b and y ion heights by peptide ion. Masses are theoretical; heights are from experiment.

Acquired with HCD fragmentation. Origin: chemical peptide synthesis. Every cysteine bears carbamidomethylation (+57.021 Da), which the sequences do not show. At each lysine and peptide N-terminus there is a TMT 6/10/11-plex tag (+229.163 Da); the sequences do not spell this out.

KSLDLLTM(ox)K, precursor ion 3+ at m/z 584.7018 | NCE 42
294.22 3 b1++
337.73 6 b2++
376.28 13 y1
394.28 4 b3++
451.79 100 b4++
508.33 20 b5++
523.31 2 y2
564.87 8 b6++
587.43 2 b1
615.40 3 b7++
624.36 2 y3
674.46 5 b2
787.54 5 b3
902.57 8 b4
1015.66 3 b5

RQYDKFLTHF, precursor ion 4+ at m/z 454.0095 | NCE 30
166.09 25 y1
193.64 3 b1++
257.67 1 b2++
303.15 11 y2
383.90 5 b5+++
386.27 2 b1
396.71 14 b4++
404.19 2 y3
432.92 16 b6+++
470.62 32 b7+++
504.30 100 b8+++
511.31 3 y6++
517.28 1 y4
549.98 31 b9+++
568.82 2 y7++
575.34 1 b5++
648.88 3 b6++
677.39 1 b3
705.42 7 b7++
755.94 10 b8++
792.42 1 b4

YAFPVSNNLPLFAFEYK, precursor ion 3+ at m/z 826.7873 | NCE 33
376.28 45 y1
393.23 5 b1
464.27 14 b2
517.28 3 y6++
539.34 68 y2
611.34 79 b3
622.35 26 y8++
668.38 53 y3
708.39 2 b4
807.46 58 b5
815.45 74 y4
886.49 53 y5
894.49 16 b6
1008.54 14 b7
1033.56 40 y6
1122.58 44 b8
1146.64 8 y7
1235.66 59 b9
1243.69 100 y8

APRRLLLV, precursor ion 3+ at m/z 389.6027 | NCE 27
118.09 100 y1
231.17 47 y2
277.68 20 b3++
301.21 13 b1
355.73 40 b4++
412.28 13 b5++
433.80 27 y7++
468.82 40 b6++
525.36 33 b7++
613.44 13 y5

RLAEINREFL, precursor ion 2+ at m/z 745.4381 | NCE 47
132.10 31 y1
279.17 36 y2
386.27 96 b1
406.76 15 b5++
463.78 51 b6++
496.26 19 y8++
499.36 12 b2
541.84 15 b7++
564.31 15 y4
570.39 28 b3
678.36 42 y5
699.44 100 b4
791.44 31 y6
812.52 27 b5
920.48 15 y7
926.56 57 b6
991.52 41 y8
1104.60 23 y9

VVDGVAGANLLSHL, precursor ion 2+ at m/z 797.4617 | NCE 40
132.10 3 y1
269.16 96 y2
329.24 52 b1
356.19 48 y3
428.31 31 b2
469.28 8 y4
543.33 88 b3
582.36 3 y5
600.36 53 b4
699.42 97 b5
770.46 51 b6
827.48 56 b7
898.52 48 b8
994.57 5 y10
1012.56 100 b9
1125.65 21 b10
1238.73 10 b11

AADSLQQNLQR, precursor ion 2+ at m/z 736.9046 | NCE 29
175.12 20 y1
301.21 20 b1
487.27 100 b3
986.54 100 y8
1172.60 20 y10